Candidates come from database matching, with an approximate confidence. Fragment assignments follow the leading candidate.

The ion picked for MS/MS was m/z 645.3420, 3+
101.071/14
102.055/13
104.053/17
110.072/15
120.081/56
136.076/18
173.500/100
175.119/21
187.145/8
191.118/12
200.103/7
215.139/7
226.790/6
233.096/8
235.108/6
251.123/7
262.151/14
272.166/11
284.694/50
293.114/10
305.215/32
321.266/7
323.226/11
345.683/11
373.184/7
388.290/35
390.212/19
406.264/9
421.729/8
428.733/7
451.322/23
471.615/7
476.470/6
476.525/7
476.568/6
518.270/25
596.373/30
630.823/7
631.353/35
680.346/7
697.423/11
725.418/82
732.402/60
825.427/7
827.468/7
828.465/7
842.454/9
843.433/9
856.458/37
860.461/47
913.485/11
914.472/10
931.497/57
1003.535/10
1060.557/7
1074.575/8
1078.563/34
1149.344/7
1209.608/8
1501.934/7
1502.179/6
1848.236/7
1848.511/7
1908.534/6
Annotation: 175.119 (y_1 +R) | 262.151 (y_2 +S) | 390.212 (y_3 +Q) | 518.270 (y_4 +Q) | 631.353 (y_5 +L) | 732.402 (y_6 +T) | 860.461 (y_7 +Q) | 931.497 (y_8 +A) | 1078.563 (y_9 +F) | 1209.608 (y_10 +M) | 596.373 (b_2 +K[TMTpro]Y) | 725.418 (b_3 +E) | 856.458 (b_4 +M) | 428.733 (b_4^2) | 1003.535 (b_5 +F) | 373.184 (y_3-NH3) | 251.123 (y_4-NH3^2) | 842.454 (y_7-H2O) | 843.433 (y_7-NH3) | 421.729 (y_7-H2O^2) | 913.485 (y_8-H2O) | 914.472 (y_8-NH3) | 1060.557 (y_9-H2O) | 697.423 (a_3) | 828.465 (a_4) | 187.145 (int(TL-CO)) | 200.103 (int(AQ)) | 215.139 (int(TL)) | 293.114 (int(YE)) | 101.071 (imm(Q)) | 102.055 (imm(E)) | 104.053 (imm(M)) | 120.081 (imm(F)) | 136.076 (imm(Y)) | 305.215 (whole tag)
Assignment: K[TMTpro]YEMFAQTLQQSR - 95%
Modified residues: a TMTpro tag on K1
Formula: C79[13C]7H137N21[15N]2O25S
Calculated monoisotopic mass: 1933.0052 Da
Precursor error: -0.5 ppm
Cleavages seen: 11 of 12
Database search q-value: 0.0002
From protein: Transitional endoplasmic reticulum ATPase (Vcp, Q01853)
Species: Mus musculus
Observed mass: 1933.004 Da

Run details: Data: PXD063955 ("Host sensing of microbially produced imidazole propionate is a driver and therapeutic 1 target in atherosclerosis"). The sample derives from Mus musculus. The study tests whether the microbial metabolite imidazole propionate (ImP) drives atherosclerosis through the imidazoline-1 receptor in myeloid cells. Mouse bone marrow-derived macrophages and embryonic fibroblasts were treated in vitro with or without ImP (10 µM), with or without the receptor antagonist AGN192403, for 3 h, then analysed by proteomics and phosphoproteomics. The digest was prepared with trypsin. How were the spectra acquired? On Orbitrap Fusion, using HCD.